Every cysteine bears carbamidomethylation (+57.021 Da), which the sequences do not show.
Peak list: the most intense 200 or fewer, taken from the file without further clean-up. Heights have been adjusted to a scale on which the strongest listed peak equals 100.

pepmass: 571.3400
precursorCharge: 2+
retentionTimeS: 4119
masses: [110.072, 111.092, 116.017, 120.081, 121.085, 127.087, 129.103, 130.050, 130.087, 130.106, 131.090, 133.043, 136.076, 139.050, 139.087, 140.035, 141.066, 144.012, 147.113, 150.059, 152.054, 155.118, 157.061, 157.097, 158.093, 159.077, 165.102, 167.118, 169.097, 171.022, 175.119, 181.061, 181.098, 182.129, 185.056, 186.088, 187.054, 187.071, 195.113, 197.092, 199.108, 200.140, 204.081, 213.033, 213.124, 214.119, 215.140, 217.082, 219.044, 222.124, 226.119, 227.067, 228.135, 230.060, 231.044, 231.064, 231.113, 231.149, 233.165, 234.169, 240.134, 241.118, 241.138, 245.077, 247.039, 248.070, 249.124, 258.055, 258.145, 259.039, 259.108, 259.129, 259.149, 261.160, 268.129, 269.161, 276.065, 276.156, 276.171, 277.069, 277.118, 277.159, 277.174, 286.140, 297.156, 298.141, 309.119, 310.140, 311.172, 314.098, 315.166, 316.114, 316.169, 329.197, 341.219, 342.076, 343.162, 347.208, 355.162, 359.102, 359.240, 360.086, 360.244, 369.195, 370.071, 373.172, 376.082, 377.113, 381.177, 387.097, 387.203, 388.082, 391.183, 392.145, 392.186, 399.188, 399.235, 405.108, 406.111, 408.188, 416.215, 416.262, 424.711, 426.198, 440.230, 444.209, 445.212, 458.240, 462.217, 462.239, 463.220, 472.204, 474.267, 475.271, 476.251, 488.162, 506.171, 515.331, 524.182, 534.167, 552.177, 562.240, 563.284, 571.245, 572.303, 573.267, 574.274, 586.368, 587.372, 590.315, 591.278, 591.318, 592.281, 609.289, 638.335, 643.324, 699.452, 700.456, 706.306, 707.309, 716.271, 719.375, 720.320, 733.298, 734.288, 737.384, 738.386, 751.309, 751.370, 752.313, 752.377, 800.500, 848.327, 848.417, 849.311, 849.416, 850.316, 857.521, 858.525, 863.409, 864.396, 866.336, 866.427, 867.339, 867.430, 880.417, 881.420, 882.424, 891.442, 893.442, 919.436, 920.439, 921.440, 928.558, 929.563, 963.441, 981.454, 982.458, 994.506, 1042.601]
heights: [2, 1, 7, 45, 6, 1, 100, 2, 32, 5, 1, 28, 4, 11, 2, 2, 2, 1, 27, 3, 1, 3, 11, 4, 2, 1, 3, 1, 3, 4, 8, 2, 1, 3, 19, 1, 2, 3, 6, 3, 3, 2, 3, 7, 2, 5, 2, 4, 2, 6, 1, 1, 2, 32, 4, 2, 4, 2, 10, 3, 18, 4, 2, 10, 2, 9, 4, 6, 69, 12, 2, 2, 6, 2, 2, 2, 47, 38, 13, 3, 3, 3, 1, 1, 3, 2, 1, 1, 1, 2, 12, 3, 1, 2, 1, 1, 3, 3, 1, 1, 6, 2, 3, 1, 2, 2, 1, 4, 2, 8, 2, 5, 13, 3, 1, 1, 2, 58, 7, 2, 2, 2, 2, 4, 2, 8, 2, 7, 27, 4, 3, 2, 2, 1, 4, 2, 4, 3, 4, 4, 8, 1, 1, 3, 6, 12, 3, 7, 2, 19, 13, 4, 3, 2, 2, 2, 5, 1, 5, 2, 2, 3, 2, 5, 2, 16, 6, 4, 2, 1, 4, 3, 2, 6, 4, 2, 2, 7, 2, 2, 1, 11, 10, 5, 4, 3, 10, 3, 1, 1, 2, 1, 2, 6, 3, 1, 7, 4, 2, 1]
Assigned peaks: y_1-17 at 158.09 | y_1 at 175.12 | b_2-17 at 197.09 | b_2 at 214.12 | b_3-17 at 268.13 | y_3-17 at 399.24 | y_3 at 416.26 | b_5-17 at 426.20 | y_4 at 515.33 | y_5 at 586.37 | y_5 M+1 at 587.37 | y_6 at 699.45 | y_6 M+1 at 700.46 | y_7 at 800.50 | y_8 at 857.52 | y_8 M+1 at 858.53 | y_9 at 928.56 | y_9 M+1 at 929.56 | y_10 at 1042.60
Matches:
- VNAGTLAVLQR (confidence 90%)
Mods: none; Calculated monoisotopic mass: 1140.6615 Da; Share of listed intensity explained: 5%; Bonds covered: 9 of 10; Source protein: von Willebrand factor A domain-containing protein 8 (Vwa8, Q8CC88)
Another precursor seems to contribute: FLENYDAIR [z=2] - b_2 at 261.16 | y_3 at 359.24 | y_4 at 474.27 | y_6 at 751.37 | y_7 at 880.42

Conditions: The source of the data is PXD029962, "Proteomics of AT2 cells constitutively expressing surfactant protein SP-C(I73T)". Sample species: Mus musculus. Sample details: strain: C57BL/6J; material: isolated lung alveolar type 2 cells; genotype: Sftpc I73T knock-in (I73T/CreERT). Proteolytic enzyme: trypsin. Peptides were fragmented with HCD and the spectra were recorded on Q Exactive HF.